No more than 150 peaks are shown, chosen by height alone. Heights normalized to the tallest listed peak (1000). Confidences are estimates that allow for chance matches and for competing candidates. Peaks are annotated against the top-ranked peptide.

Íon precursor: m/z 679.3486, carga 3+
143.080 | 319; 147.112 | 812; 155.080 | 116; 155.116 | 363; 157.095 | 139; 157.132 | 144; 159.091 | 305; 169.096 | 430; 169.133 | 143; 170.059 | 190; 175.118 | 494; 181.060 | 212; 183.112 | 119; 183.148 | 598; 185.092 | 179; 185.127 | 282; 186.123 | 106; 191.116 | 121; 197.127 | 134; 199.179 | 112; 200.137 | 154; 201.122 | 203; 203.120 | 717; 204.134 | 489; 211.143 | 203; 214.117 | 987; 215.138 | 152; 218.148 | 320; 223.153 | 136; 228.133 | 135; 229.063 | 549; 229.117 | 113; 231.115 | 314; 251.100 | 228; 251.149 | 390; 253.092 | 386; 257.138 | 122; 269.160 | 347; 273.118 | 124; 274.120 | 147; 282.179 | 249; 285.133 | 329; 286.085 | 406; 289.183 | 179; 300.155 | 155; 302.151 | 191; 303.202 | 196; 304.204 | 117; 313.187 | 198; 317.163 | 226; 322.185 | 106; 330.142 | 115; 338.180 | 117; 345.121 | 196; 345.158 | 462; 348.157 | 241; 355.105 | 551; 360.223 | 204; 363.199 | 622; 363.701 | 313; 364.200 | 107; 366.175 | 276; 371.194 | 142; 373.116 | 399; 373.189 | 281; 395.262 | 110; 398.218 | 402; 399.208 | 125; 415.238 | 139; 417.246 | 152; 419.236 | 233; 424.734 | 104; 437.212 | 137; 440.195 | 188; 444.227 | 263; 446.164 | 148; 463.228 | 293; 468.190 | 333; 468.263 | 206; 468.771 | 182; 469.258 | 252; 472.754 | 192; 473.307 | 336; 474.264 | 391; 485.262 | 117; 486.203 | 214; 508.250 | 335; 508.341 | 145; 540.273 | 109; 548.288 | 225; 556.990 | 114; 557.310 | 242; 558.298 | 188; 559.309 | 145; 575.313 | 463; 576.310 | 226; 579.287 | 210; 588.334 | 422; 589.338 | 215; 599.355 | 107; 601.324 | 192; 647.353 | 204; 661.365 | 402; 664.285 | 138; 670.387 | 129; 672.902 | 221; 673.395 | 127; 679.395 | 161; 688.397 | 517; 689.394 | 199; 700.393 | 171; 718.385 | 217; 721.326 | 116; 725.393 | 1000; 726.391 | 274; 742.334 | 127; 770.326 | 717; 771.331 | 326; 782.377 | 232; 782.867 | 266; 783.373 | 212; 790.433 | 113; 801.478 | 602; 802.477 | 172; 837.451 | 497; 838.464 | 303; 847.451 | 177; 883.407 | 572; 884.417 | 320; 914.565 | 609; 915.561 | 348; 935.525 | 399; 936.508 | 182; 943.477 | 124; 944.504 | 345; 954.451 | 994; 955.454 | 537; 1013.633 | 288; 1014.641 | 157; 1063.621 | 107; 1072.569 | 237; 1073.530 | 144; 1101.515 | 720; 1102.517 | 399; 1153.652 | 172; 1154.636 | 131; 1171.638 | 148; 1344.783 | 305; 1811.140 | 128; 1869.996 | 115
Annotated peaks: 725.393 is y7; 954.451 is b9; 214.117 is internal AAA; 147.112 is y1; 1101.515 is b10; 770.326 is b7; 363.199 is y7 2+; 883.407 is b8; 355.105 is b4-H2O; 229.063 is b2; 955.454 is b9 isotope; 588.334 is y6; 286.085 is b3; 398.218 is internal IFH; 1102.517 is b10 isotope; 373.116 is b4; 935.525 is y9; 473.307 is y5; 468.190 is b5-H2O; 771.331 is b7 isotope; 884.417 is b8 isotope; 218.148 is y2; 363.701 is y7 2+ isotope; 463.228 is internal PIHD; 366.175 is internal IHD; 726.391 is y7 isotope; 782.377 is b14 2+; 576.310 is internal PIHDI; 589.338 is y6 isotope; 486.203 is b5; 468.263 is y9 2+; 360.223 is y4; 647.353 is internal PIHDIA; 201.122 is y2-NH3; 345.121 is a4; 289.183 is y3; 300.155 is internal DIA; 200.137 is y2-H2O; 437.212 is internal HDIA; 742.334 is a7; 364.200 is y7 2+ 2nd isotope; 322.185 is internal HLA
Leading candidate: MN[-17.0265]GSIFHLAFPIHDIAAAK
Confidence in the match: 0.70
Could also be: other (0.30)
Neutral mass: 2035.024 Da

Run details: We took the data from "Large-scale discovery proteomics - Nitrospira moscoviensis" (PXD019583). The sample originates from Nitrospira moscoviensis. The sample: run type: fraction series; strain: M-1; genome: NZ_CP011801.1; material: cells; medium: NOB mineral salts medium with nitrite; setting: membrane bioreactor, steady state; extract: soluble protein fraction, high pH reversed-phase fractionated; fraction: high pH fraction 8. The digest was prepared with trypsin. Source instrument: Q Exactive.